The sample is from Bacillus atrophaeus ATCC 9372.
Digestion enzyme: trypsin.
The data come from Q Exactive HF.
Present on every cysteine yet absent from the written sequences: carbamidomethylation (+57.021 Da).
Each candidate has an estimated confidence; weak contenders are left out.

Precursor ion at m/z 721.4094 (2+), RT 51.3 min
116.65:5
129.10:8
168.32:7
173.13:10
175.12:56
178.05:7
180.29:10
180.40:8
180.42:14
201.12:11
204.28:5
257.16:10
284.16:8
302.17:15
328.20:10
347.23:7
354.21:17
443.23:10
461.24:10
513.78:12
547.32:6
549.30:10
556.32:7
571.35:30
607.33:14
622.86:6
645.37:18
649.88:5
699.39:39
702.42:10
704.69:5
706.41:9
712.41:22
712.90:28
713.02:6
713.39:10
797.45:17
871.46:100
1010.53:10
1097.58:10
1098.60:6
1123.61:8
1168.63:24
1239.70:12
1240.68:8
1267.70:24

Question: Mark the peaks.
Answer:
173.13 a2
175.12 y1
201.12 b2
257.16 y2-NH3
284.16 b3-H2O
302.17 b3
328.20 y3-NH3
513.78 b10²⁺
549.30 b11²⁺
571.35 b5
645.37 y7
712.41 p-H2O²⁺
712.90 p-NH3²⁺
797.45 b7
871.46 y9
1010.53 y10-NH3
1123.61 y11-NH3
1168.63 b12
1239.70 a13
1267.70 b13

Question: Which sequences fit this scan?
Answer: {"SLTLRPEGTAAAVR": "99%"}

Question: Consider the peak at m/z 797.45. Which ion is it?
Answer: That peak, m/z 797.45, is b7: the first 7 residues (SLTLRPE), charge 1+.